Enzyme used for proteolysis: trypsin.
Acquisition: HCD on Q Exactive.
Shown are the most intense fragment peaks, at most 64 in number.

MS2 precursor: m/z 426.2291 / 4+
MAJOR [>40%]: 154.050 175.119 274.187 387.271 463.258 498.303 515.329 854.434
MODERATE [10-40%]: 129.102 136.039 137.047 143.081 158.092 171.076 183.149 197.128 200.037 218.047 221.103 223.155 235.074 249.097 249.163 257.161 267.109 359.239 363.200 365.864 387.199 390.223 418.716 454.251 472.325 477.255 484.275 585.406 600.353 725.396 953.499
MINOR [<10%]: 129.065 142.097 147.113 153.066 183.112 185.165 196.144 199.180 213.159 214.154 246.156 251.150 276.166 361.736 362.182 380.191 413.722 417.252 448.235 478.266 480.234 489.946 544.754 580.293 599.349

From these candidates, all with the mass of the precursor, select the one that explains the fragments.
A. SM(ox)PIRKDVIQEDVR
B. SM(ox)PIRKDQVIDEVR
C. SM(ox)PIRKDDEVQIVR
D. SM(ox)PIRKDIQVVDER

Choose C, SM(ox)PIRKDDEVQIVR.

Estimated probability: 0.99
Assignments: 175.119 -> y1; 274.187 -> y2; 387.271 -> y3; 515.329 -> y4; 489.946 -> y12³⁺; 235.074 -> b2; 480.234 -> b8²⁺; 544.754 -> b9²⁺; 158.092 -> y1-NH3; 257.161 -> y2-NH3; 498.303 -> y4-NH3; 171.076 -> b2-CH4SO; 725.396 -> internal PIRKDD